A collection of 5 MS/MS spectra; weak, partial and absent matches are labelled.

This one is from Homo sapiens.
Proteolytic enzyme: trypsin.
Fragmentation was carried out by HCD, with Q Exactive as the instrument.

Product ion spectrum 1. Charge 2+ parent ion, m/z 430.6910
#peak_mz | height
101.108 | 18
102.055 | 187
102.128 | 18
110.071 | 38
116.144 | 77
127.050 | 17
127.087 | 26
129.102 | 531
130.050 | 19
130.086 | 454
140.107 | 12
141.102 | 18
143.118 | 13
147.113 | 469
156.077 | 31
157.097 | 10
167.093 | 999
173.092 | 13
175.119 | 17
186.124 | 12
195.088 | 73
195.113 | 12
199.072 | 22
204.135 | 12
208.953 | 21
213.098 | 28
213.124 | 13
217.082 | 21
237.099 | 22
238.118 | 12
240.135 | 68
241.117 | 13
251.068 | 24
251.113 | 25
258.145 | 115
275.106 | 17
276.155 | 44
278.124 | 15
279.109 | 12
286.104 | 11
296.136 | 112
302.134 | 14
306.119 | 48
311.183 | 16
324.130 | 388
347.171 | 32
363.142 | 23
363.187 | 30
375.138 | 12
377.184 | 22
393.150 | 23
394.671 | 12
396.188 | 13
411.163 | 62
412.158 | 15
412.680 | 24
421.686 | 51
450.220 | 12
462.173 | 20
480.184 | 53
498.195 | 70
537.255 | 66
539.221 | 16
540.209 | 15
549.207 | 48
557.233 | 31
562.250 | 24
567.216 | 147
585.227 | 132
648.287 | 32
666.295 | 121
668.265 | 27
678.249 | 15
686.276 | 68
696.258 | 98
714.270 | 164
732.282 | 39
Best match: (cam)-HESSSEK - likely; or H(cam)ESSSEK - long shot
The peaks do not settle the modification site.
Peaks accounted for under the best match: 147.11: y1, 276.16: y2, 363.19: y3, 450.22: y4, 537.26: y5, 666.30: y6, 195.09: b1, 324.13: b2, 411.16: b3, 498.20: b4, 585.23: b5, 714.27: b6, 129.10: y1-H2O, 130.09: y1-NH3, 258.15: y2-H2O, 648.29: y6-H2O, 306.12: b2-H2O, 393.15: b3-H2O, 480.18: b4-H2O, 567.22: b5-H2O, 696.26: b6-H2O, 167.09: a1, 296.14: a2, 557.23: a5, 686.28: a6, 421.69: parent-H2O^2, 199.07: internal-ES-H2O, 217.08: internal-ES, 101.11: immonium K, 102.06: immonium E, 110.07: immonium H

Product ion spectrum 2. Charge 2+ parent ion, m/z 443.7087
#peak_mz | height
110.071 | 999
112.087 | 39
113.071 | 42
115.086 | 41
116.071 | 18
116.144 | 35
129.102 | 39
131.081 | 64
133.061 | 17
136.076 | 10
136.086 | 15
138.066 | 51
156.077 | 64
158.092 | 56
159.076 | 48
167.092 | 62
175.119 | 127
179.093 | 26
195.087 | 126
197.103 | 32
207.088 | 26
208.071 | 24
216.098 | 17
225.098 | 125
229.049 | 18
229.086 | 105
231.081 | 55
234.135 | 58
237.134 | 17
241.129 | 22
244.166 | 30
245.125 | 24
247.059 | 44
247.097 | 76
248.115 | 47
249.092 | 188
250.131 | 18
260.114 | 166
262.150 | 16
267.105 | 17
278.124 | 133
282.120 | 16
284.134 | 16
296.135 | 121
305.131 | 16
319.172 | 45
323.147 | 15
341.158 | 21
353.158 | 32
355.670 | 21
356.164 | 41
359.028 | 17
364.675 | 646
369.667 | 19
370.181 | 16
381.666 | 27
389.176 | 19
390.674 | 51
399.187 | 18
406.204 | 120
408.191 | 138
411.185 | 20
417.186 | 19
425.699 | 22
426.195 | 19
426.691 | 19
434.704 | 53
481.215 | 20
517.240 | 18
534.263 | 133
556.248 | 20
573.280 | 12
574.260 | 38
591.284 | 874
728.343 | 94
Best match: ASHGQSGSR - near certain
Modifications: none
Elemental formula: C33H55N15O14
Mass error: -2.8 ppm
Intensity explained: 74%
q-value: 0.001
Peptide ends: one end was not made by the enzyme
Peaks accounted for: 175.12: y1, 262.15: y2, 319.17: y3, 406.20: y4, 534.26: y5, 591.28: y6, 728.34: y7, 364.68: y7^2, 408.19: y8^2, 159.08: b2, 296.14: b3, 353.16: b4, 481.22: b5, 158.09: y1-NH3, 245.13: y2-NH3, 389.18: y4-NH3, 517.24: y5-NH3, 574.26: y6-NH3, 355.67: y7-H2O^2, 356.16: y7-NH3^2, 399.19: y8-H2O^2, 278.12: b3-H2O, 131.08: a2, 434.70: parent-H2O^2, 167.09: internal-HG-CO, 195.09: internal-HG, 197.10: internal-SH-CO, 207.09: internal-SH-H2O, 216.10: internal-QS, 225.10: internal-SH, 282.12: internal-SHG, 323.15: internal-HGQ, 110.07: immonium H, 112.09: immonium R-NH3

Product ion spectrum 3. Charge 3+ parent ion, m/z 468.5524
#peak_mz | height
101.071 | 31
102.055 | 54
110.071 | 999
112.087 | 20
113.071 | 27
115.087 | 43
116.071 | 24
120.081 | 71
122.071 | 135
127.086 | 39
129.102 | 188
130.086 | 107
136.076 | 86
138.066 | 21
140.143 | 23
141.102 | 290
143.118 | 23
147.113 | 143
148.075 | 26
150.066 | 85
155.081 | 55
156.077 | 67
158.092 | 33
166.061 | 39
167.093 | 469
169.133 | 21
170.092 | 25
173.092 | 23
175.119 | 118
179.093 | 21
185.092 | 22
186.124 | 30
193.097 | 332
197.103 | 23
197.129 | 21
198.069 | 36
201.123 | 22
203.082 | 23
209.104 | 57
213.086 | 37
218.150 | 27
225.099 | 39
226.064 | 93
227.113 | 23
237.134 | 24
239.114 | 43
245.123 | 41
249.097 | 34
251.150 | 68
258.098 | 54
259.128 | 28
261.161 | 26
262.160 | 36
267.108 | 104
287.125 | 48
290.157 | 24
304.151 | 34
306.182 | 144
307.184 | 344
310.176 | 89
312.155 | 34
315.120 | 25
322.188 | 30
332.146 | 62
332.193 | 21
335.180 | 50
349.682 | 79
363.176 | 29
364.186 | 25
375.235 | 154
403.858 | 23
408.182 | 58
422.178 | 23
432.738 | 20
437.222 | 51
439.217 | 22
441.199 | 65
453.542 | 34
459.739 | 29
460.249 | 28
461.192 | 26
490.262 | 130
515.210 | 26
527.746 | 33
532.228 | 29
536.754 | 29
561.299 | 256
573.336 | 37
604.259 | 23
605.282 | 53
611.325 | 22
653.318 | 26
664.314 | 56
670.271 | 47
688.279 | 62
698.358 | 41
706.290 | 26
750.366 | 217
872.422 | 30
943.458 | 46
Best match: (cam)-HHEASSHADISR - toss-up; or H(cam)HEASSHADISR - long shot; or HH(cam)EASSHADISR - long shot
The peaks do not settle the modification site.
Peaks accounted for under the best match: 175.12: y1, 375.24: y3, 490.26: y4, 561.30: y5, 698.36: y6, 349.68: y6^2, 872.42: y8, 943.46: y9, 536.75: y10^2, 605.28: y11^2, 403.86: y11^3, 332.15: b2, 461.19: b3, 532.23: b4, 706.29: b6, 422.18: b7^2, 515.21: b9^2, 158.09: y1-NH3, 245.12: y2-NH3, 527.75: y10-H2O^2, 688.28: b6-H2O, 167.09: a1, 304.15: a2, 102.06: immonium E, 110.07: immonium H, 112.09: immonium R-NH3

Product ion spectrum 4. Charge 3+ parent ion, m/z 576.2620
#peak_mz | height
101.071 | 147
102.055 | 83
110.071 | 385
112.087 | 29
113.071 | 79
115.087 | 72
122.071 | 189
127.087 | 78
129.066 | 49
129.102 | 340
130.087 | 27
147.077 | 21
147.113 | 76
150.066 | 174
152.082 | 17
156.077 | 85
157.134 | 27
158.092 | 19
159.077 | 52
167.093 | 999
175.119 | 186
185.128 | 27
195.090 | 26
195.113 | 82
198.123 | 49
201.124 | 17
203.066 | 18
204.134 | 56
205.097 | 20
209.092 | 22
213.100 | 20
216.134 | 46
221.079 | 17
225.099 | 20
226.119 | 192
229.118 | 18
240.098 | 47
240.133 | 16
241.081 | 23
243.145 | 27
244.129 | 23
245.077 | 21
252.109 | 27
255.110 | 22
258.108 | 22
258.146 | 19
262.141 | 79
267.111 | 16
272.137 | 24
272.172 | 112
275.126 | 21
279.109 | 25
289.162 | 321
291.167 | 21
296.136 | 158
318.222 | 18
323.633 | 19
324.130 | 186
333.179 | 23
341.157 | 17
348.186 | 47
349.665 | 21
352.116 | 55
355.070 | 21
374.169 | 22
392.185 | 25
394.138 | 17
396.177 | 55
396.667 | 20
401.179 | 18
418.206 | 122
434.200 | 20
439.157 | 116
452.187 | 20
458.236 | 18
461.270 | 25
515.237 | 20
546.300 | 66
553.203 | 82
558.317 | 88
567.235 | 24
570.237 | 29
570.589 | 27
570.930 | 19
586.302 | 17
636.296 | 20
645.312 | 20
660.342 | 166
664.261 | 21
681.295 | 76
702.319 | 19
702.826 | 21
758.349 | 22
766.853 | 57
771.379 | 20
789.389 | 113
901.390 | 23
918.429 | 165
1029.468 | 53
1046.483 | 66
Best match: (cam)-HEDNKQEENKENR - toss-up; or H(cam)EDNKQEENKENR - toss-up
The peaks do not settle the modification site.
Peaks accounted for under the best match: 175.12: y1, 289.16: y2, 418.21: y3, 546.30: y4, 660.34: y5, 789.39: y6, 918.43: y7, 1046.48: y8, 702.32: y11^2, 766.85: y12^2, 195.09: b1, 324.13: b2, 439.16: b3, 553.20: b4, 681.30: b5, 341.16: b5^2, 158.09: y1-NH3, 272.14: y2-NH3, 401.18: y3-NH3, 771.38: y6-H2O, 901.39: y7-NH3, 1029.47: y8-NH3, 515.24: y8-NH3^2, 636.30: y10-NH3^2, 758.35: y12-NH3^2, 664.26: b5-NH3, 396.18: b6-H2O^2, 396.67: b6-NH3^2, 167.09: a1, 296.14: a2, 570.59: parent-NH3^3, 240.10: internal-QE-H2O, 240.13: internal-KE-H2O, 243.15: internal-NK, 245.08: internal-ED, 258.11: internal-QE, 258.15: internal-KE, 101.07: immonium Q, 102.06: immonium E, 110.07: immonium H, 112.09: immonium R-NH3, 702.83: y11^2 iso1

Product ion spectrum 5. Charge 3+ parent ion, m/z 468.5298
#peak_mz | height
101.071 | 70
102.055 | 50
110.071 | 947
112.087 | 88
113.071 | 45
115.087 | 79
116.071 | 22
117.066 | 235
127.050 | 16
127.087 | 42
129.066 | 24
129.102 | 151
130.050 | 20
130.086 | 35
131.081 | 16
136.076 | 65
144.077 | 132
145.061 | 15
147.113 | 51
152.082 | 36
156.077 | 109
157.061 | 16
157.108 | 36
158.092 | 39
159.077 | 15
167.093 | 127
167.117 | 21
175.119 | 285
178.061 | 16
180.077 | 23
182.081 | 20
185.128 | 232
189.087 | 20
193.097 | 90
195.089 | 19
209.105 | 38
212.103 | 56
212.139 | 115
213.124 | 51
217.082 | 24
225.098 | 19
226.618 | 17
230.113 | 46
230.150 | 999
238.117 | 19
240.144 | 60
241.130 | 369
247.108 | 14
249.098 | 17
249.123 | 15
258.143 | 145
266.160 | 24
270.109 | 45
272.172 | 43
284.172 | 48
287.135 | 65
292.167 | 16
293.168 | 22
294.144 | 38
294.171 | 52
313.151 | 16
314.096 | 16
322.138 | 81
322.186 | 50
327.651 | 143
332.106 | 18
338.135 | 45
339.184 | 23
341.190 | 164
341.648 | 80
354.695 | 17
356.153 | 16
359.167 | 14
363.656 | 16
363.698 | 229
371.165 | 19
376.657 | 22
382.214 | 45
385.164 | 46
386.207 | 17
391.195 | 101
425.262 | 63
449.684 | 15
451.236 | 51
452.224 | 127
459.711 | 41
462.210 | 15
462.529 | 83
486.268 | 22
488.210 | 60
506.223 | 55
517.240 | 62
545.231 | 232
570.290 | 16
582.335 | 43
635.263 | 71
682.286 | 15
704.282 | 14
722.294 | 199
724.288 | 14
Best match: RDSEGHSEDSER - near certain
Modifications: none
Elemental formula: C52H82N20O26
Mass error: -2.4 ppm
Intensity explained: 33%
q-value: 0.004
Peptide ends: one end was not made by the enzyme
Peaks accounted for: 175.12: y1, 391.20: y3, 506.22: y4, 635.26: y5, 722.29: y6, 359.17: b3, 488.21: b4, 545.23: b5, 682.29: b6, 341.65: b6^2, 385.16: b7^2, 449.68: b8^2, 157.11: y1-H2O, 158.09: y1-NH3, 287.14: y2-NH3, 704.28: y6-H2O, 517.24: a5, 462.53: parent-H2O^3, 314.10: internal-DSE-H2O, 332.11: internal-DSE, 102.06: immonium E, 110.07: immonium H, 112.09: immonium R-NH3